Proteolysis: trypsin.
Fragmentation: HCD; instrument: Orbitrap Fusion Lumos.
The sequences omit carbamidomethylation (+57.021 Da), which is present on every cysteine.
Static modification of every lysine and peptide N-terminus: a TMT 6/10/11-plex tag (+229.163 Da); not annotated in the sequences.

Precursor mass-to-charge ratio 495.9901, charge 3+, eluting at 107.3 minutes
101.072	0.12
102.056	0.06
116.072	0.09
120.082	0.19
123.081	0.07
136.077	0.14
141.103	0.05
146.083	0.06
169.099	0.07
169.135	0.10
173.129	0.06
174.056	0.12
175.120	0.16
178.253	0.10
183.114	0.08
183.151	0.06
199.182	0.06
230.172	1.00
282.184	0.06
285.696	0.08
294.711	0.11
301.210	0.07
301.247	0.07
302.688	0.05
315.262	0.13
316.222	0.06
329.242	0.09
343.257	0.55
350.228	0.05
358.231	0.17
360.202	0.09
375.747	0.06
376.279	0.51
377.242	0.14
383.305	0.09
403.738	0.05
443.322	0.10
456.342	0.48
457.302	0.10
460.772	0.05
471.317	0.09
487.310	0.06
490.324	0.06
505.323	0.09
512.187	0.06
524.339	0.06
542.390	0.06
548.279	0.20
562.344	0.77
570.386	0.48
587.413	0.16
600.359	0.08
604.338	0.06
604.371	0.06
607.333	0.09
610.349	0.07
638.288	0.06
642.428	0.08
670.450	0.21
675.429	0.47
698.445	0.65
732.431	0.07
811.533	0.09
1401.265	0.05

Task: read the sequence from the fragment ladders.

Precursor at m/z 495.9901 and 3+, hence neutral mass 1484.948 Da.

The y ladder begins at 19.018 (water plus a proton) and is read from the C-terminus:
y1 376.279: +357.261 = K(+229.16)
y2 505.323: +129.044 = E
y3 562.344: +57.021 = G
y4 675.429: +113.085 = L/I
Step from the last y ion to MH+: 810.53 = a gap of unknown composition

b ions: N-terminus first, starting mass one proton (1.007):
b1 343.257: +342.250 = L/I with the terminal +229.16
b2 456.342: +113.085 = L/I
b3 570.386: +114.044 = N
b4 698.445: +128.059 = Q
b5 811.533: +113.088 = L/I

So the match is ILNQILGEK, and its mass works out to 1484.933 Da. Note that the steps do not separate L from I.

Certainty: 99%
Peak annotations:
imm. Q 101.072
imm. E 102.056
intact tag 230.172
a1 315.262
b1 343.257
y1 376.279
b2 456.342
y2-H2O 487.310
y2 505.323
a3 542.390
y3 562.344
b3 570.386
a4 670.450
y4 675.429
b4 698.445
b5 811.533